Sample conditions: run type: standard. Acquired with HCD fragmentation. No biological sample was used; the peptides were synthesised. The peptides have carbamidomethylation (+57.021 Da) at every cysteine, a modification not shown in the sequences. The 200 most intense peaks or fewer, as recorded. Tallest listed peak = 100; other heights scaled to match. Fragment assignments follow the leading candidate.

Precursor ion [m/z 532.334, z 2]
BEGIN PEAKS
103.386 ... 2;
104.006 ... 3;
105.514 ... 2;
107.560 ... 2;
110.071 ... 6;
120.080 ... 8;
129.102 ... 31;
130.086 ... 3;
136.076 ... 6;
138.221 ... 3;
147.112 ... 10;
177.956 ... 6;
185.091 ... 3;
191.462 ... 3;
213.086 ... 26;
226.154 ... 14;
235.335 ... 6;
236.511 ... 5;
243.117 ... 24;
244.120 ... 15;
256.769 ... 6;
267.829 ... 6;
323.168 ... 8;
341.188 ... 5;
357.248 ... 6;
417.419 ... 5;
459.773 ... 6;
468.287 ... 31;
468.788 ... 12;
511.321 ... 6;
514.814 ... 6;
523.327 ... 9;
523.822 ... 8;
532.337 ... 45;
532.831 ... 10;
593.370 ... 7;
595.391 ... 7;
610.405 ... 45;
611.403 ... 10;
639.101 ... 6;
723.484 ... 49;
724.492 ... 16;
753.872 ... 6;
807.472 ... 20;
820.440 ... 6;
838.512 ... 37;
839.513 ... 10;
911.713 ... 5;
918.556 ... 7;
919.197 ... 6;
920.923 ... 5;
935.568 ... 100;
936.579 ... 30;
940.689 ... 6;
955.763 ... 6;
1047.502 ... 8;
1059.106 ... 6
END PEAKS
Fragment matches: 147.112 = y1, 357.248 = y3, 610.405 = y5, 723.484 = y6, 838.512 = y7, 935.568 = y8, 468.287 = y8^2, 226.154 = b2, 129.102 = y1-H2O, 130.086 = y1-NH3, 593.370 = y5-NH3, 459.773 = y8-NH3^2, 323.168 = b3-H2O, 523.327 = precursor-H2O^2, 523.822 = precursor-NH3^2, 532.337 = precursor^2, 185.091 = internal PD-CO, 213.086 = internal PD, 468.788 = y8^2 13C, 611.403 = y5 13C, 724.492 = y6 13C, 839.513 = y7 13C, 936.579 = y8 13C
Interpretation: KPDIPRPIK
Estimated probability: 0.99
Other contenders: none close
Formula: C49H86N14O12; Theoretical neutral mass: 1062.6550 Da; Matched intensity: 69%; Cleavages seen: 6 of 8; Observed mass: 1062.653 Da